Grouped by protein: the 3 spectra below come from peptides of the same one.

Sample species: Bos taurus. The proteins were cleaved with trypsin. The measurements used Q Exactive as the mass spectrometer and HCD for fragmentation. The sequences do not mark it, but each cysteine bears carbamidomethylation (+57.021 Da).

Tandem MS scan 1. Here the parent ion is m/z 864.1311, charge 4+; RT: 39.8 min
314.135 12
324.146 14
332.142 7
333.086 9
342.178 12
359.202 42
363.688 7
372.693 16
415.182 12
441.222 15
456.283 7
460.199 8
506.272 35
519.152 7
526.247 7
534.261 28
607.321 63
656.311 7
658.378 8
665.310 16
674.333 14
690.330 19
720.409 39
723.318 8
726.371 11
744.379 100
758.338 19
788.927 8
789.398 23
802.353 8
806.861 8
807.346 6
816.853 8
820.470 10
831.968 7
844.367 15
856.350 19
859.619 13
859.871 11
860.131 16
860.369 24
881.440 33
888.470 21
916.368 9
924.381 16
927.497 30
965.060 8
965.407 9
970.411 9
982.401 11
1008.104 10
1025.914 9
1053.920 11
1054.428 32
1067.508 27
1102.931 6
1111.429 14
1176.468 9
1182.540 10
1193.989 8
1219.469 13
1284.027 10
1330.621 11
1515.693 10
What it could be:
#1 TETTKEVVKSEDGSDCGDADFDWHHTFPSR, probability 99%
Peak assignments:
314.135	b3-H2O
324.146	int. WH
332.142	b3
333.086	int. DCG
342.178	y3-NH3
359.202	y3
363.688	y6-H2O 2+
372.693	y6 2+
415.182	b4-H2O
441.222	y7 2+
456.283	int. KEVV
506.272	y4
534.261	y8 2+
607.321	y5
656.311	y10-H2O 2+
665.310	y10 2+
674.333	b12 2+
690.330	b6
726.371	y6-H2O
744.379	y6
758.338	y12 2+
789.398	b7
806.861	y13-H2O 2+
807.346	y13-NH3 2+
844.367	y14 2+
859.619	precursor-H2O 4+
859.871	precursor-NH3 4+
881.440	y7
888.470	b8
924.381	y15 2+
965.060	y25 3+
1053.920	y18 2+
1054.428	b20-NH3 2+
1067.508	y8
1102.931	y19-NH3 2+
1111.429	y19 2+
1182.540	y9
1193.989	b22 2+
1219.469	y21 2+
1330.621	b12-NH3
1515.693	y12

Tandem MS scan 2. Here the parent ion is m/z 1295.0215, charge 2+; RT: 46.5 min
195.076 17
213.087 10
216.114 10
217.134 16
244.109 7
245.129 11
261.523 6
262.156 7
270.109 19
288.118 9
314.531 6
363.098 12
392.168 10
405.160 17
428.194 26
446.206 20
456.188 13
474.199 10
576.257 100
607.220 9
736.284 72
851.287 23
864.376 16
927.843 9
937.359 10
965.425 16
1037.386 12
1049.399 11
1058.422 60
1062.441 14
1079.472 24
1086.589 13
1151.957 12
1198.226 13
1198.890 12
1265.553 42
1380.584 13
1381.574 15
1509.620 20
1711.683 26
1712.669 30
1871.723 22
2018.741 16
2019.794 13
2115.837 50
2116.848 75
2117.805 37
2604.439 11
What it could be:
#1 ETGWPFCSDEDWNTKCPSGCR, probability 99%
Peak assignments:
213.087	b2-H2O
216.114	int. GW-CO
217.134	int. PF-CO
244.109	int. GW
245.129	int. PF
270.109	b3-H2O
288.118	b3
363.098	int. CSD
392.168	y3
405.160	int. PFC
446.206	a4
456.188	b4-H2O
474.199	b4
576.257	y5
607.220	int. PFCSD
736.284	y6
864.376	y7
927.843	y15-NH3 2+
965.425	y8
1049.399	y17-H2O 2+
1058.422	y17 2+
1062.441	y9-NH3
1079.472	y9
1265.553	y10
1380.584	y11
1509.620	y12
1711.683	y14
1871.723	y15
2115.837	y17
2116.848	y17 iso1

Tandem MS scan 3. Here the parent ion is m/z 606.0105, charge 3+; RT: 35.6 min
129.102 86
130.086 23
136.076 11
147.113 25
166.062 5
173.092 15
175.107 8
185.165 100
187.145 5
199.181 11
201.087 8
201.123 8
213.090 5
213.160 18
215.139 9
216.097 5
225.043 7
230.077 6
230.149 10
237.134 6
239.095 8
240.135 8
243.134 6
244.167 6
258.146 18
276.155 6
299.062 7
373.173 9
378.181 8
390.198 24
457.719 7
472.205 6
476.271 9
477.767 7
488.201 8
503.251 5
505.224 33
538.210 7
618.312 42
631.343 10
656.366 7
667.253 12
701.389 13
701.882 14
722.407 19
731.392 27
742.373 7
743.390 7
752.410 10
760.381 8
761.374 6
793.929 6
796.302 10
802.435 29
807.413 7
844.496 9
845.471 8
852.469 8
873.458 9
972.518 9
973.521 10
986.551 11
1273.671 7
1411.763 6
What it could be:
#1 LVTTKGDKELLIDNEK, probability 99%
Peak assignments:
129.102	y1-H2O
130.086	y1-NH3
147.113	y1
185.165	a2
201.123	int. VT
213.160	b2
215.139	int. EL-CO
230.077	int. DN
230.149	int. TK
243.134	int. EL
258.146	y2-H2O
276.155	y2
373.173	y3-NH3
390.198	y3
472.205	int. IDNE
477.767	b9-H2O 2+
488.201	y4-NH3
505.224	y4
618.312	y5
701.389	y12 2+
731.392	y6
743.390	y13-NH3 2+
793.929	y14-NH3 2+
802.435	y14 2+
972.518	b9
973.521	y8
1273.671	y11
Looks chimeric with: LAKEYEATLEECCAK/3 at m/z 605.62, with y3 378.181, y4 538.210, y5 667.253, y6 796.302

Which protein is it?
Fibrinogen alpha chain (FGA, P02672).

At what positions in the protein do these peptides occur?
ETGWPFCSDEDWNTKCPSGCR (52-72), LVTTKGDKELLIDNEK (427-442), TETTKEVVKSEDGSDCGDADFDWHHTFPSR (470-499).

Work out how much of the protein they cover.
The peptides cover 67 of the 615 residues, i.e. 11%.